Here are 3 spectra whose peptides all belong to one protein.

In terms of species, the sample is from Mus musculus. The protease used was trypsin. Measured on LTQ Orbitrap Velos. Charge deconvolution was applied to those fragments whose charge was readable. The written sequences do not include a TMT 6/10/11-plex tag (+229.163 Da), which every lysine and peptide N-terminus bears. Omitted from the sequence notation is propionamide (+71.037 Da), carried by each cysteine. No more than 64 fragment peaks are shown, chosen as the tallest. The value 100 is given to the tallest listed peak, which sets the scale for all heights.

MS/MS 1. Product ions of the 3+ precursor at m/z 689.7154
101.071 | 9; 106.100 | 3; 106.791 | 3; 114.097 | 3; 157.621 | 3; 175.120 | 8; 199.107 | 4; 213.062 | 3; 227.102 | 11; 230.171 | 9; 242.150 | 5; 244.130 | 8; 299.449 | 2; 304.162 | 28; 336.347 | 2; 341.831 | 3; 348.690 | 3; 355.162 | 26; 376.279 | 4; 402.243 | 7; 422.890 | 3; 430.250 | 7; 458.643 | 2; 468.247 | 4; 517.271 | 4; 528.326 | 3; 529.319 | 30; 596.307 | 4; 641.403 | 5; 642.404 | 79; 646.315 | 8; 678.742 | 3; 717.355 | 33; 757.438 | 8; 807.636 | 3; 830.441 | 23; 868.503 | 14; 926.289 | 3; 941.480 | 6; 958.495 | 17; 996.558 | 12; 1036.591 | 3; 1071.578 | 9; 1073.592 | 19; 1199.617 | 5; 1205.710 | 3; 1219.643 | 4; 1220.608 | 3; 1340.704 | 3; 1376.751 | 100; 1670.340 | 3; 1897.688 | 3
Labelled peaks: {"b4": 642.40, "y6": 717.36, "b3": 529.32, "internal PEQ": 355.16, "y7": 830.44, "y8": 958.50, "b6": 868.50, "b7": 996.56, "internal PE": 227.10, "y9": 1071.58, "immonium Q": 101.07, "intact tag": 230.17, "y1": 175.12, "y5": 646.32, "y3": 402.24, "b2": 430.25, "y8-17": 941.48, "internal QL": 242.15, "y4": 517.27, "internal PE-28": 199.11, "internal IPEQ": 468.25, "internal PEQLQ": 596.31}
Candidate: EAVIPEQLQIAEDNLR (0.99)

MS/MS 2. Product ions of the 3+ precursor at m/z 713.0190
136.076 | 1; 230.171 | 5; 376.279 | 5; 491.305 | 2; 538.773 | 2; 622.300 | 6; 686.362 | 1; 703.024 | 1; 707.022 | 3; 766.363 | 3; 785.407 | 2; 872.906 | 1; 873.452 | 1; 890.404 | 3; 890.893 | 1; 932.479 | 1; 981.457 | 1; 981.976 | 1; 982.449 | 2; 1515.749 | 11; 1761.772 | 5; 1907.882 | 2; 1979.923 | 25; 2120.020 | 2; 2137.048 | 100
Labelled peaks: {"precursor": 2137.05, "y11": 1515.75, "b3": 622.30, "y1": 376.28, "b13": 1761.77, "intact tag": 230.17, "b5": 766.36, "precursor-18^3": 707.02, "y2": 491.31, "y4": 785.41, "b8^2": 538.77, "y5": 932.48, "y13^2": 872.91, "immonium Y": 136.08, "y9^2": 686.36}
Candidate: YNDGSPGREFYMDK (0.99)

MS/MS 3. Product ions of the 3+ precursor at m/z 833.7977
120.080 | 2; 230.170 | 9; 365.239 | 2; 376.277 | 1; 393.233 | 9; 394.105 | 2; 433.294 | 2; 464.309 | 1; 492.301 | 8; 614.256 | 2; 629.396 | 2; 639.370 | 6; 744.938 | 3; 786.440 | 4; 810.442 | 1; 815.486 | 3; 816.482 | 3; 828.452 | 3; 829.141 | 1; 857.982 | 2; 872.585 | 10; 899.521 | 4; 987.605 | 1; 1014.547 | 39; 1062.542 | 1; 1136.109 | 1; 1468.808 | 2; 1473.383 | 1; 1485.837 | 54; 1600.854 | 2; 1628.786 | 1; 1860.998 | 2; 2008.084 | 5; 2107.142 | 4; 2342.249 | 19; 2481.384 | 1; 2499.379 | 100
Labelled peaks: {"precursor": 2499.38, "y10": 1485.84, "b6": 1014.55, "y5": 872.59, "intact tag": 230.17, "b1": 393.23, "b2": 492.30, "b3": 639.37, "y14": 2008.08, "y15": 2107.14, "b4": 786.44, "b5": 899.52, "a1": 365.24, "y11": 1600.85, "immonium F": 120.08, "internal PCNLD": 614.26, "y10-17": 1468.81, "y3-17": 629.40, "y13": 1861.00, "y1": 376.28, "a2": 464.31, "y6": 987.61}
Candidate: YVFFLDPCNLDLINRK (0.99)

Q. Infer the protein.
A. Choline transporter-like protein 1 (Slc44a1, Q6X893).

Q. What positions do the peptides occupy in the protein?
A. YVFFLDPCNLDLINRK (90-105), EAVIPEQLQIAEDNLR (271-286), YNDGSPGREFYMDK (606-619).

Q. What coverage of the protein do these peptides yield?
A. 7% (46 of 653 residues).